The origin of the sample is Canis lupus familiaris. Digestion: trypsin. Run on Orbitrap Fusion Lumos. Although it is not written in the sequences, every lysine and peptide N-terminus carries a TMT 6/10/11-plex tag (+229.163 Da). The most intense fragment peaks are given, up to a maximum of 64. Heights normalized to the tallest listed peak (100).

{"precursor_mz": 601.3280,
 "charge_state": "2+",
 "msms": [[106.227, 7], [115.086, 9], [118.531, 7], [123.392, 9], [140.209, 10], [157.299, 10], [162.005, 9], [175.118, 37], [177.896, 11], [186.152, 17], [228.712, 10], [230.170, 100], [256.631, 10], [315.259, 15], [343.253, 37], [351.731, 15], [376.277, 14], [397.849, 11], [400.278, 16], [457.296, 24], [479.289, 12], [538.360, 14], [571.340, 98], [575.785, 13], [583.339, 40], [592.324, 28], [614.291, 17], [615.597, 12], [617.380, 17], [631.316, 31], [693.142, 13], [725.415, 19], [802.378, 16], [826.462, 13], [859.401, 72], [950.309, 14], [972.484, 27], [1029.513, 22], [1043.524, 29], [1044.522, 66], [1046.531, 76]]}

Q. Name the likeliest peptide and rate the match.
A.
* LGGNPGTNSR	0.99

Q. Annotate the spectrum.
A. 175.118 y1; 230.170 intact tag; 315.259 a1; 343.253 b1; 400.278 b2; 457.296 b3; 571.340 b4; 592.324 prec-H2O^2; 614.291 y6-NH3; 631.316 y6; 725.415 b6; 802.378 y8; 826.462 b7; 859.401 y9

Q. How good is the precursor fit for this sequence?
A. Against the calculated m/z of 601.3280, the error is 0.0 ppm.

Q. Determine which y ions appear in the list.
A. y1, y6, y8 and y9.

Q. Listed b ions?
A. b1, b2, b3, b4, b6 and b7.

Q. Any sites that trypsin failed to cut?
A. Missed cleavages: none.